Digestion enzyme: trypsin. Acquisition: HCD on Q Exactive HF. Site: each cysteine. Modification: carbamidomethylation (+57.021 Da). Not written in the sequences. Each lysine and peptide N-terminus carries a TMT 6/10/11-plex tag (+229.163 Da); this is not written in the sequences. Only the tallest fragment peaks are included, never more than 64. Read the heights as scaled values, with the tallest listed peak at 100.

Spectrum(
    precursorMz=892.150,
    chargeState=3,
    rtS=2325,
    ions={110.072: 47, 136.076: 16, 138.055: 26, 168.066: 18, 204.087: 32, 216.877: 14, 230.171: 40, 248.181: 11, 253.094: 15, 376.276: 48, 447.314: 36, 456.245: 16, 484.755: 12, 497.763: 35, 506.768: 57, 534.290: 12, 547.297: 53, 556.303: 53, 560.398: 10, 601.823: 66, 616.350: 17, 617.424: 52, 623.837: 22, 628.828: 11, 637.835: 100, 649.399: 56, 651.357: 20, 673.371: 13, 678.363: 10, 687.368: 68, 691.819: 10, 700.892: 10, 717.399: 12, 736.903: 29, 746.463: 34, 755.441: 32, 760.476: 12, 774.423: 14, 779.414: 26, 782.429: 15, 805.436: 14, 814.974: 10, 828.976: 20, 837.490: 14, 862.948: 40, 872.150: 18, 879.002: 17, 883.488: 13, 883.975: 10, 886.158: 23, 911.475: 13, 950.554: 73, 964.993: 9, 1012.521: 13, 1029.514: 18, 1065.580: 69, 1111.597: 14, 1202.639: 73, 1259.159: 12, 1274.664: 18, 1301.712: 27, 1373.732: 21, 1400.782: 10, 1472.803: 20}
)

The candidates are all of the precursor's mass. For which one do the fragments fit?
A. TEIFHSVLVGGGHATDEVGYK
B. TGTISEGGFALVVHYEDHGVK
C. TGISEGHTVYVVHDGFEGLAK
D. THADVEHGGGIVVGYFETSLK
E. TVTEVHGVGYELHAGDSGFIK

The answer is C, TGISEGHTVYVVHDGFEGLAK. Matched b and y fragment ions: 4 for A, 1 for B, 32 for C, 1 for D and 1 for E.

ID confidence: near certain
Ions assigned: imm. H 110.072; imm. Y 136.076; intact tag 230.171; internal-HD 253.094; y1 376.276; y2 447.314; b7(2+) 456.245; b8-18(2+) 497.763; b8(2+) 506.768; b9-18(2+) 547.297; b9(2+) 556.303; y3 560.398; y9(2+) 601.823; y4 617.424; b10-18(2+) 628.828; b10(2+) 637.835; y10(2+) 651.357; b11-18(2+) 678.363; b11(2+) 687.368; y11(2+) 700.892; b5 717.399; b12(2+) 736.903; y5 746.463; b6 774.423; y12(2+) 782.429; b13(2+) 805.436; b14(2+) 862.948; a7 883.488; b7 911.475; y7 950.554; b16(2+) 964.993; b8 1012.521; b17(2+) 1029.514; y8 1065.580; b9 1111.597; y9 1202.639; b10 1274.664; y10 1301.712; b11 1373.732; y11 1400.782; b12 1472.803